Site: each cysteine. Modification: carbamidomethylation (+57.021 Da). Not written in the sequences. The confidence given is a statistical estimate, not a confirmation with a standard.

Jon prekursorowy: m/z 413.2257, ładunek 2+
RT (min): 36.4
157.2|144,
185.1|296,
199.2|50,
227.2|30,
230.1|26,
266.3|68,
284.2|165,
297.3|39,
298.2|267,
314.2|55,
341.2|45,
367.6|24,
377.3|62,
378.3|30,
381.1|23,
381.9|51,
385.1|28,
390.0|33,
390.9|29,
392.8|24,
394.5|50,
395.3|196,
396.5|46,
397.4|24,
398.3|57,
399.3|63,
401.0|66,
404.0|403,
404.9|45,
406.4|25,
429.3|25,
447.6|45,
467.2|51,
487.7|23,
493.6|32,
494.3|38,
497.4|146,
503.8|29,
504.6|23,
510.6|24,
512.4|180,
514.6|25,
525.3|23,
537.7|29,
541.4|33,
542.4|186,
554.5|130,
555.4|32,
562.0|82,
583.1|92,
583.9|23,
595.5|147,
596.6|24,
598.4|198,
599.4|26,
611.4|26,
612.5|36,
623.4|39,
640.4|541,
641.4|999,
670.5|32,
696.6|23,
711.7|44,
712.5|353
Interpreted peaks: y2 284.2 | y3 399.3 | y4 512.4 | y5 641.4 | y6 712.5 | b2 185.1 | b3 314.2 | b5 542.4 | y2-H2O 266.3 | y4-H2O 494.3 | y5-H2O 623.4 | a2 157.2 | prec-H2O 2+ 404.0
Candidate peptides: {"IAELDEK(+8.01)": "near certain, 99%"}
Modifications: a heavy SILAC label on K7
Calculated mass: 824.4371 Da
Matched intensity: 48%
Backbone bonds with an ion: 5 of 6
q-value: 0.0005

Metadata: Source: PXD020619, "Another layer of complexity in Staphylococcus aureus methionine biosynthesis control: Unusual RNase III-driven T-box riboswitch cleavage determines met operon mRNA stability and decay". The sample material stems from Staphylococcus aureus subsp. aureus str. Newman. Proteins were cut into peptides with trypsin. Fragmentation = CID. Fragment m/z values are accurate only to about 0.5.